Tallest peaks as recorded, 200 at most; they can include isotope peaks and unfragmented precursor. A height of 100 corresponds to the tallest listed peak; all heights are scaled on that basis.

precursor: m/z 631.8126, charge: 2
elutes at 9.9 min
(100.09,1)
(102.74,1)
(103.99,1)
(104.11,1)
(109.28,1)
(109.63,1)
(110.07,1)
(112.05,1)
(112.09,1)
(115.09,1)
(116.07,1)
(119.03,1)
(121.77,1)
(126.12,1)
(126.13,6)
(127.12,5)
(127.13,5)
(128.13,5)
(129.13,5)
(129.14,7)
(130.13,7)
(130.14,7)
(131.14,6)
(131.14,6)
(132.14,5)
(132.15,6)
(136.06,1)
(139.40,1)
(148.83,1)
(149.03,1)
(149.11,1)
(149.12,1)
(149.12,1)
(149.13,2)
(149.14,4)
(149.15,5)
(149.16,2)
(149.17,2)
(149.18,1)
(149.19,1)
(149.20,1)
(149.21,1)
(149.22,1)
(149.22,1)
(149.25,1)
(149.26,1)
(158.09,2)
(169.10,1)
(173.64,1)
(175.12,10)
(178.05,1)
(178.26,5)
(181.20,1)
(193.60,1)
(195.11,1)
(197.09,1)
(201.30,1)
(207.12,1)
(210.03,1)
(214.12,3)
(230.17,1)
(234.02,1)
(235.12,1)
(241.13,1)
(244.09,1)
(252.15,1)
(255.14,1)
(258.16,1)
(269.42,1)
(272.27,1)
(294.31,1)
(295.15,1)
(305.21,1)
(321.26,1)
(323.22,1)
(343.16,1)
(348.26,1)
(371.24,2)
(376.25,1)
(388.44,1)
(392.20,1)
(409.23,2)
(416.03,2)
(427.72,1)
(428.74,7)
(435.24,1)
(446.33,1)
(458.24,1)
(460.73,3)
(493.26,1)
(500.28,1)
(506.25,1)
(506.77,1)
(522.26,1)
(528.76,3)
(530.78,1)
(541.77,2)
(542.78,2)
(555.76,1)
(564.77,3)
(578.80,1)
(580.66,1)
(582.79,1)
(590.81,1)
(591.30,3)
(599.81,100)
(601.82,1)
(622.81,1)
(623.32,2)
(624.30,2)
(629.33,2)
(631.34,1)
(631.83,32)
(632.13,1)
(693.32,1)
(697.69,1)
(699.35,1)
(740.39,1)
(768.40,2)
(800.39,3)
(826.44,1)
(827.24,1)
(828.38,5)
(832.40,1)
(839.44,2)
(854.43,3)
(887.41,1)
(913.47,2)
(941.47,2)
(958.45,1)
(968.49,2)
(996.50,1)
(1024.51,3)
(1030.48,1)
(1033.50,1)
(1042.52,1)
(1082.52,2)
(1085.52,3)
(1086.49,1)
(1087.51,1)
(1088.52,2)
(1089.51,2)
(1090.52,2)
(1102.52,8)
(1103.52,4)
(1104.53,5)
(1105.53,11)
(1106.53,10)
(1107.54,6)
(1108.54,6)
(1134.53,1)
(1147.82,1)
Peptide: VNEAREELM[Oxidation]R (70%); else other (30%)
Measured neutral mass: 1261.611 Da
Matched peaks:
m/z 112.09: imm(R-NH3)
m/z 126.12: tag reporter
m/z 126.13: tag reporter
m/z 127.12: tag reporter
m/z 127.13: tag reporter
m/z 128.13: tag reporter
m/z 129.13: tag reporter
m/z 129.14: tag reporter
m/z 130.13: tag reporter
m/z 130.14: tag reporter
m/z 131.14: tag reporter
m/z 131.14: tag reporter
m/z 132.14: tag reporter
m/z 132.15: tag reporter
m/z 158.09: y(1)-NH3
m/z 175.12: y(1)
m/z 197.09: b(2)-NH3
m/z 214.12: b(2)
m/z 258.16: y(2)-CH4SO
m/z 343.16: b(3)
m/z 371.24: y(3)-CH4SO
m/z 428.74: y(7)-CH4SO^2+
m/z 435.24: y(3)
m/z 460.73: y(7)^2+
m/z 500.28: y(4)-CH4SO
m/z 599.81: prec-CH4SO^2+
m/z 622.81: prec-H2O^2+
m/z 623.32: prec-H2O^2+ 13C
m/z 629.33: y(5)-CH4SO
m/z 693.32: y(5)
m/z 699.35: b(6)
m/z 800.39: a(7)
m/z 828.38: b(7)
m/z 832.40: y(6)-NH3
m/z 913.47: a(8)
m/z 941.47: b(8)
m/z 1024.51: b(9)-CH4SO

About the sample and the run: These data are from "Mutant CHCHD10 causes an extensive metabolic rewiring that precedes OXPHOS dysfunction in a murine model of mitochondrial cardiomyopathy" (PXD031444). The sample material stems from Mus musculus. Sample details: material: heart. Digested with trypsin. Which instrument and fragmentation? Orbitrap Fusion Lumos and HCD.